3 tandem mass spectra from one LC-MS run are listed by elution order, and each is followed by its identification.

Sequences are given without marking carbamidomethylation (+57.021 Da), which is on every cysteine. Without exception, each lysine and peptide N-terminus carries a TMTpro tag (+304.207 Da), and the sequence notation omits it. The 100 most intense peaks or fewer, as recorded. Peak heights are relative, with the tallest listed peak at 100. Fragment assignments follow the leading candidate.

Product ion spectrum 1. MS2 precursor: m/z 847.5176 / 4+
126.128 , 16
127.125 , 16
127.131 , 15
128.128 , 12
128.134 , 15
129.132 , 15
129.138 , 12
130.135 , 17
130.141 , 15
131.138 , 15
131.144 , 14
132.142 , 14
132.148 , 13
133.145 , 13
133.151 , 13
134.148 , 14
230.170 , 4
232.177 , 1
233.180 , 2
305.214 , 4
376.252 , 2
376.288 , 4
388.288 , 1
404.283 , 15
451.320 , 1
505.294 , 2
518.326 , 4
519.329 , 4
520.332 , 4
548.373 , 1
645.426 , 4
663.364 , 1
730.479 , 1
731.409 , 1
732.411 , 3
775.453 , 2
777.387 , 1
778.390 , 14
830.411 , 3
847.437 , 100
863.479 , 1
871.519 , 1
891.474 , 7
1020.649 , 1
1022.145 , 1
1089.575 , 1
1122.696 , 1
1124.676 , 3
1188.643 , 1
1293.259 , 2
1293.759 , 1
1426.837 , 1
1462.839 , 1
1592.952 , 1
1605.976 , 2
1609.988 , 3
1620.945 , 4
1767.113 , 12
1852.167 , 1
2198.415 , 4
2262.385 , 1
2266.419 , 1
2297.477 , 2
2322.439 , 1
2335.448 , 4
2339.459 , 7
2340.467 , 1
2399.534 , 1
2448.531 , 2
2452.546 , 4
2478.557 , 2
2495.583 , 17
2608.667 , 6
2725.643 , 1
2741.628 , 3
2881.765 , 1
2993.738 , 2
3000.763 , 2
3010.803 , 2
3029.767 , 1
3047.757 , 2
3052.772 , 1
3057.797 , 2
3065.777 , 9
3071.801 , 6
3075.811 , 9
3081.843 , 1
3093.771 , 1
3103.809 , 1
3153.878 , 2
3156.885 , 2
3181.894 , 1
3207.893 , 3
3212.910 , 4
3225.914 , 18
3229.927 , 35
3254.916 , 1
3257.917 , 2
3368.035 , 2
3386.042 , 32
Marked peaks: 451.320 is y1 +K, 548.373 is y2 +P, 645.426 is y3 +P, 871.519 is y5 +PE, 1124.676 is y7 +PR, 1767.113 is y10 +PLK, 2399.534 is y13 +TVK, 376.252 is b1 +A, 505.294 is b2 +E, 663.364 is b4 +GT, 778.390 is b5 +D, 891.474 is b6 +I, 1089.575 is b8 +PT, 1188.643 is b9 +V, 1620.945 is b10 +K, 2478.557 is y14-H2O, 863.479 is a6, 1592.952 is a10, 305.214 is tag ion, 126.128 is reporter ion, 127.125 is reporter ion, 127.131 is reporter ion, 128.128 is reporter ion, 128.134 is reporter ion, 129.132 is reporter ion, 129.138 is reporter ion, 130.135 is reporter ion, 130.141 is reporter ion, 131.138 is reporter ion, 131.144 is reporter ion, 132.142 is reporter ion, 132.148 is reporter ion, 133.145 is reporter ion, 133.151 is reporter ion, 134.148 is reporter ion
Peptide call: AEGTDIPTVKPLKPRPEPPK
Chance of being right: 0.99

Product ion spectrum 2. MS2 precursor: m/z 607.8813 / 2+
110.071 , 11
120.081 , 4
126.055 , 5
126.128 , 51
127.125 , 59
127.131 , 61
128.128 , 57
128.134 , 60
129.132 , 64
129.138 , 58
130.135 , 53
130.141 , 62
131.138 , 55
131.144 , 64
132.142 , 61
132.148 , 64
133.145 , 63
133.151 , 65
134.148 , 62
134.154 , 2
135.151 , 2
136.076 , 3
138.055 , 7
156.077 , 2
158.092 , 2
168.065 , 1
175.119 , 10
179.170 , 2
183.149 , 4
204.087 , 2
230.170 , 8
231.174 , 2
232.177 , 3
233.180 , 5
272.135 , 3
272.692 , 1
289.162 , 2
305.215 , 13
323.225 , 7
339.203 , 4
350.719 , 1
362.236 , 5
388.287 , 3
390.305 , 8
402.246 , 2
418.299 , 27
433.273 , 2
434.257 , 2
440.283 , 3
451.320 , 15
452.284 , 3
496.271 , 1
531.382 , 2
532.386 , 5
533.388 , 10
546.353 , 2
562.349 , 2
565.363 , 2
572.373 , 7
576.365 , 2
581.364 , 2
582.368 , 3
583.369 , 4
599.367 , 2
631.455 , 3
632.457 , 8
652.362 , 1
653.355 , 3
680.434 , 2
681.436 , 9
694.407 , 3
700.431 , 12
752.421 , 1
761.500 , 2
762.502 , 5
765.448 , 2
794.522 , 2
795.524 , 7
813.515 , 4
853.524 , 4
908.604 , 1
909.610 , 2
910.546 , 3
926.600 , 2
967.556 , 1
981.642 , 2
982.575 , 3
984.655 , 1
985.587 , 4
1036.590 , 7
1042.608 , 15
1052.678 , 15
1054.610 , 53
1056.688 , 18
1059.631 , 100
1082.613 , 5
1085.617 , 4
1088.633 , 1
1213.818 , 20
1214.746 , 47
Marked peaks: 175.119 is y1 +R, 289.162 is y2 +N, 402.246 is y3 +L, 853.524 is y7, 362.236 is b1 +G, 572.373 is b3 +PI, 700.431 is b4 +Q, 813.515 is b5 +I, 926.600 is b6 +L, 158.092 is y1-NH3, 272.135 is y2-NH3, 599.367 is p-NH3²⁺, 1214.746 is p, 305.215 is tag ion, 126.128 is reporter ion, 127.125 is reporter ion, 127.131 is reporter ion, 128.128 is reporter ion, 128.134 is reporter ion, 129.132 is reporter ion, 129.138 is reporter ion, 130.135 is reporter ion, 130.141 is reporter ion, 131.138 is reporter ion, 131.144 is reporter ion, 132.142 is reporter ion, 132.148 is reporter ion, 133.145 is reporter ion, 133.151 is reporter ion, 134.148 is reporter ion, 134.154 is reporter ion, 135.151 is reporter ion
Peptide call: GPIQILNR
Chance of being right: 0.90

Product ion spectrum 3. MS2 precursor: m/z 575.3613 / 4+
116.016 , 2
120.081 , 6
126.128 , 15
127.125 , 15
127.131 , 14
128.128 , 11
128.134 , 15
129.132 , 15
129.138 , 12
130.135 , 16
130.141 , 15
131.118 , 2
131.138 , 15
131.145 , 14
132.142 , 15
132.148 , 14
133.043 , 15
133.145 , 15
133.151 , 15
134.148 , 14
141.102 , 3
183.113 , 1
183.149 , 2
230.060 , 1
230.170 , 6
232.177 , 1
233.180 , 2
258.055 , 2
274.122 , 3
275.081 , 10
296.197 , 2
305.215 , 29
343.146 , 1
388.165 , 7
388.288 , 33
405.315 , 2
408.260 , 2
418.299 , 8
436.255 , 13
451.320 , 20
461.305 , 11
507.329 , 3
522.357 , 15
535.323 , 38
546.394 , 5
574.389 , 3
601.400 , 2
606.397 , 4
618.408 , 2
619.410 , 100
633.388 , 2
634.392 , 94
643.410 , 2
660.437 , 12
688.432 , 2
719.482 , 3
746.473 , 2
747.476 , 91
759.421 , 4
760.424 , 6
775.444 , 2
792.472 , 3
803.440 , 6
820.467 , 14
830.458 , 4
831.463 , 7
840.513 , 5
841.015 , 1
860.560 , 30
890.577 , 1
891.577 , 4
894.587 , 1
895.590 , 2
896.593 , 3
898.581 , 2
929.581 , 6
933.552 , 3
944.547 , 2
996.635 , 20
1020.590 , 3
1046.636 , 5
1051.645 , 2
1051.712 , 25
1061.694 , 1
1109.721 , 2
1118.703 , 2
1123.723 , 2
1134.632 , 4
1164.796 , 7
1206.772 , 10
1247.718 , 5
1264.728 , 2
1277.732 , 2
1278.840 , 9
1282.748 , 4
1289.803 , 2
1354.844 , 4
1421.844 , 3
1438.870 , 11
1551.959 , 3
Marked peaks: 451.320 is y1 +K, 522.357 is y2 +A, 619.410 is y3 +P, 1051.712 is y4 +K, 1164.796 is y5 +L, 1278.840 is y6 +N, 1438.870 is y7 +C, 1551.959 is y8 +L, 436.255 is b1 +M, 535.323 is b2 +V, 634.392 is b3 +V, 747.476 is b4 +L, 860.560 is b5 +L, 1020.590 is b6 +C, 1134.632 is b7 +N, 1247.718 is b8 +L, 840.513 is b9²⁺ +K, 601.400 is y3-H2O, 1421.844 is y7-NH3, 408.260 is a1, 507.329 is a2, 606.397 is a3, 719.482 is a4, 274.122 is LC internal, 275.081 is CN internal, 388.165 is LCN internal, 546.394 is LK internal, 660.437 is NLK internal, 820.467 is CNLK internal, 133.043 is immonium C(cam), 305.215 is tag ion, 126.128 is reporter ion, 127.125 is reporter ion, 127.131 is reporter ion, 128.128 is reporter ion, 128.134 is reporter ion, 129.132 is reporter ion, 129.138 is reporter ion, 130.135 is reporter ion, 130.141 is reporter ion, 131.138 is reporter ion, 131.145 is reporter ion, 132.142 is reporter ion, 132.148 is reporter ion, 133.145 is reporter ion, 133.151 is reporter ion, 134.148 is reporter ion, 841.015 is b9²⁺ 13C
Peptide call: MVVLLCNLKPAK
Chance of being right: 0.99

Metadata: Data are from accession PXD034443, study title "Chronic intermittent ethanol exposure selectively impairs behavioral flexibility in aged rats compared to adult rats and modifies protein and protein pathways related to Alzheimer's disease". This one is from Rattus norvegicus. Sample conditions: material: hippocampus; time: young adult (8 weeks old at start); tmt mix: ethanol gavage and water gavage rats; fraction: 12. Proteins were digested with trypsin. Instrument used: Q Exactive HF.